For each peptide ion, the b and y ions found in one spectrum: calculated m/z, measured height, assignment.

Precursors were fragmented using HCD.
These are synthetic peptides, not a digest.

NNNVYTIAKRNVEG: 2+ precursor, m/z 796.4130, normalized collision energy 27
229.093 / 47 = b2
343.136 / 48 = b3
442.204 / 41 = b4
574.294 / 16 = y5
575.814 / 6 = y10^2+
682.370 / 15 = y12^2+
694.376 / 8 = b12^2+
702.389 / 9 = y6
739.392 / 15 = y13^2+
758.897 / 16 = b13^2+
773.426 / 32 = y7
886.510 / 18 = y8
987.558 / 39 = y9
1150.621 / 100 = y10
1174.633 / 6 = b10
1249.690 / 17 = y11
1363.733 / 7 = y12

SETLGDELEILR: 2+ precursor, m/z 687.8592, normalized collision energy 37
175.119 / 16 = y1
217.082 / 48 = b2
288.203 / 7 = y2
318.130 / 22 = b3
401.287 / 12 = y3
488.235 / 1 = b5
530.330 / 10 = y4
643.414 / 17 = y5
732.305 / 1 = b7
772.456 / 31 = y6
887.483 / 18 = y7
944.505 / 100 = y8
1057.589 / 26 = y9
1158.636 / 18 = y10

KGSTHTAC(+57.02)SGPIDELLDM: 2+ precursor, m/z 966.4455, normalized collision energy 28
150.058 / 3 = y1
265.085 / 9 = y2
374.203 / 2 = b4
378.169 / 5 = y3
491.253 / 3 = y4
494.219 / 2 = b10^2+
511.262 / 7 = b5
542.746 / 5 = b11^2+
599.288 / 13 = b12^2+
612.310 / 6 = b6
620.296 / 2 = y5
656.801 / 31 = b13^2+
683.347 / 9 = b7
721.322 / 100 = b14^2+
777.865 / 81 = b15^2+
830.371 / 2 = y15^2+
834.406 / 43 = b16^2+
843.378 / 7 = b8
891.920 / 45 = b17^2+
930.410 / 8 = b9
945.460 / 3 = y8
987.431 / 9 = b10
1002.481 / 1 = y9
1197.568 / 12 = b12
1312.595 / 4 = b13
1441.638 / 3 = b14

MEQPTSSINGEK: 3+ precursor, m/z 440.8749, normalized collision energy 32
147.113 / 37 = y1
261.090 / 72 = b2
276.155 / 10 = y2
333.177 / 42 = y3
389.149 / 59 = b3
418.211 / 3 = y8^2+
447.220 / 100 = y4
466.738 / 5 = y9^2+
486.202 / 10 = b4
560.304 / 12 = y5
587.249 / 5 = b5
647.336 / 17 = y6
734.368 / 38 = y7
835.416 / 9 = y8
932.468 / 4 = y9